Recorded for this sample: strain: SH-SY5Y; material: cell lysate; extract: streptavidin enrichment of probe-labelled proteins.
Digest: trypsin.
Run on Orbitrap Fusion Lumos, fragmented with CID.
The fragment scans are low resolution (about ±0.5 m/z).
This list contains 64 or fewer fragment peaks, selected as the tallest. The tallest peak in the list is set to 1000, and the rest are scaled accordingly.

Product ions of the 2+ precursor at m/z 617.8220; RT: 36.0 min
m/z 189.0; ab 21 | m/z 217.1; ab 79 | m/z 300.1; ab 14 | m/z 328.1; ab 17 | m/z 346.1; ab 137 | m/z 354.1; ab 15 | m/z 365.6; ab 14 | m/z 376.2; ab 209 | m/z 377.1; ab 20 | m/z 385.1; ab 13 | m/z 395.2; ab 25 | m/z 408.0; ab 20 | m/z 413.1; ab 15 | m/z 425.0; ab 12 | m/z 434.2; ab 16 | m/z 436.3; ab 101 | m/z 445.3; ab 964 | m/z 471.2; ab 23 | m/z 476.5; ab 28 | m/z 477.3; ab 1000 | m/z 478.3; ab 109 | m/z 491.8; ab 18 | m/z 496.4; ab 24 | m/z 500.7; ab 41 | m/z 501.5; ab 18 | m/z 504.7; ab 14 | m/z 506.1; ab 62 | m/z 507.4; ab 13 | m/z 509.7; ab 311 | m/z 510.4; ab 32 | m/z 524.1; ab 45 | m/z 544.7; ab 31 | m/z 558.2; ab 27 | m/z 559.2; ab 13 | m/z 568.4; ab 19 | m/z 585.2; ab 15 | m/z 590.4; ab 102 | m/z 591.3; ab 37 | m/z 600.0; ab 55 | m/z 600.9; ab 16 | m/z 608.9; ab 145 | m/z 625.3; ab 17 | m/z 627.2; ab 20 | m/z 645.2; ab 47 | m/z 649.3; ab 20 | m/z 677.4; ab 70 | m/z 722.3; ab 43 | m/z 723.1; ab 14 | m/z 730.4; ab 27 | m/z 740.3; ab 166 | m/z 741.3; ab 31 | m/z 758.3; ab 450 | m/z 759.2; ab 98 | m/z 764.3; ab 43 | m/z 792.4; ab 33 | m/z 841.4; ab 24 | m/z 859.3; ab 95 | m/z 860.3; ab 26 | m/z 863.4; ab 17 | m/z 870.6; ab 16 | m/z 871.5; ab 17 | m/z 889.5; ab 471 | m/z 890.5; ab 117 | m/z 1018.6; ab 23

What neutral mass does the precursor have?
1233.629 Da, found by subtracting 1.00728 from the m/z and multiplying the difference by 2.

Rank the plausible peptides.
SEEPDSITK[TMT6plex] - near certain, 99%

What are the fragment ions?
189.0,a2
217.1,b2
346.1,b3
376.2,y1
377.1,y1+i
436.3,y6-H2O^2
445.3,y6^2
477.3,y2
478.3,y2+i
509.7,y7^2
558.2,b5
559.2,b5+i
590.4,y3
591.3,y3+i
608.9,p-H2O^2
627.2,b6-H2O
645.2,b6
677.4,y4
730.4,a7
740.3,b7-H2O
758.3,b7
759.2,b7+i
792.4,y5
841.4,b8-H2O
859.3,b8
860.3,b8+i
889.5,y6
890.5,y6+i
1018.6,y7

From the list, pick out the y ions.
y1, y2, y3, y4, y5, y6 and y7.